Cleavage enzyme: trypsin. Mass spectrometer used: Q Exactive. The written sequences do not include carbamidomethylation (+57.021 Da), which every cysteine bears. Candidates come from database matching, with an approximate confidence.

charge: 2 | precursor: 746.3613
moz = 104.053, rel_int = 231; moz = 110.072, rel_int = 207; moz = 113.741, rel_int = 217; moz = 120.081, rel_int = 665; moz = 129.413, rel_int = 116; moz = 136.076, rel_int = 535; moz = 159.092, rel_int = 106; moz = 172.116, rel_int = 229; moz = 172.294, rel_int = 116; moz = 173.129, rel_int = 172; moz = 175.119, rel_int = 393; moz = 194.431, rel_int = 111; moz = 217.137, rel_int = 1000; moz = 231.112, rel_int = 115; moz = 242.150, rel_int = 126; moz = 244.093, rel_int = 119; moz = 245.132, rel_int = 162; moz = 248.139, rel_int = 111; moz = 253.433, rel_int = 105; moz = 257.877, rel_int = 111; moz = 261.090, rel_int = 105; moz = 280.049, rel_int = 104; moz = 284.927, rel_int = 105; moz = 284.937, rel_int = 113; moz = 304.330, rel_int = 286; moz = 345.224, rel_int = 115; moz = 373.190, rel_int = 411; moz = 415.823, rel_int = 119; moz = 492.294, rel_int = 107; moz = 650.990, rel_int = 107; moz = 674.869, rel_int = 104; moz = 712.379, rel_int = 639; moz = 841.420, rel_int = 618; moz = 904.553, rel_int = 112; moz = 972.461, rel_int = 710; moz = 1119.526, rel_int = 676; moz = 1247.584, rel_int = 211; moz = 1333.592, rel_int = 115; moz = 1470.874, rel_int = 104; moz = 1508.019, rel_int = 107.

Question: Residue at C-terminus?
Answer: Arginine (R).

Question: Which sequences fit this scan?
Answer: MLQFMEGYFGIR
Est. probability: 0.99
Lower-ranked matches: n/a

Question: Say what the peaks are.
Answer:
* 175.119 = y1
* 345.224 = y3
* 492.294 = y4
* 712.379 = y6
* 841.420 = y7
* 972.461 = y8
* 1119.526 = y9
* 1247.584 = y10
* 245.132 = b2
* 373.190 = b3
* 217.137 = a2
* 242.150 = internal LQ
* 261.090 = internal ME
* 104.053 = immonium M
* 120.081 = immonium F
* 136.076 = immonium Y

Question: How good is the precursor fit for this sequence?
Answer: With a calculated m/z of 746.3598, the error comes to +2.0 ppm.

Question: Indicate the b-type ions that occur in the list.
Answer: b2 and b3.

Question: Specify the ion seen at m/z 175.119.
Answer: Identity of m/z 175.119: y1 - the last residue (R), charge 1+.